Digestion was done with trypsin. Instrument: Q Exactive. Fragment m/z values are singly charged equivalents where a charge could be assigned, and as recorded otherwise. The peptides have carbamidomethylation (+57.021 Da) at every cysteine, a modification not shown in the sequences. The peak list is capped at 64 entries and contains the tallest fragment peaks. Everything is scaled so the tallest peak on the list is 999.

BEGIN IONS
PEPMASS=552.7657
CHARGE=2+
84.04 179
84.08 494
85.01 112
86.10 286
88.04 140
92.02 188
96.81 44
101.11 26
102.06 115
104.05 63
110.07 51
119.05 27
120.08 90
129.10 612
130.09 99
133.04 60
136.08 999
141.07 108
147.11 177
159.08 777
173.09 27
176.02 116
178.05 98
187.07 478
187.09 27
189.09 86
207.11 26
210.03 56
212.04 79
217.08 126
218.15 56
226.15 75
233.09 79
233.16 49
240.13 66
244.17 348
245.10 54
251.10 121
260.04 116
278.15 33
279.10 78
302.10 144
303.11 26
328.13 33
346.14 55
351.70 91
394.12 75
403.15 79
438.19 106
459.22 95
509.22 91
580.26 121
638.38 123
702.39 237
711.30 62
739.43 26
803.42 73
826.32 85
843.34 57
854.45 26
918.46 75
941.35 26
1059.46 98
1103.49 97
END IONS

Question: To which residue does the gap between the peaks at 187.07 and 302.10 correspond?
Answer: Delta = 115.03; match: aspartate (D) (residue mass 115.03).

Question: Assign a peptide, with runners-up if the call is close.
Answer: DADTPM[Oxidation]TLPK - very high

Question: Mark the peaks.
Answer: y1 147.11 | y2 244.17 | y6 702.39 | y6++ 351.70 | y8 918.46 | b2 187.07 | b3 302.10 | b4 403.15 | y1-H2O 129.10 | y1-NH3 130.09 | y2-H2O 226.15 | y6-CH4SO 638.38 | a1 88.04 | a2 159.08 | int. TPM[Oxidation]-H2O 328.13 | int. TPM[Oxidation] 346.14 | int. PM[Oxidation]TL 459.22 | Imm-K-NH3 84.08 | Imm-L/I 86.10 | Imm-K 101.11 | Imm-M 104.05

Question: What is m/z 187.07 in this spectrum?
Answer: m/z 187.07 is assigned as b2, that is, the first 2 residues (DA), charge 1+.

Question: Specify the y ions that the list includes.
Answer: y1, y2, y6 and y8.

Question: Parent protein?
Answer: Isoform 2 of Amyloid beta precursor like protein 1 (APLP1, P51693-2), residues 517 to 526.

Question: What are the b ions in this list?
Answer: b2, b3 and b4.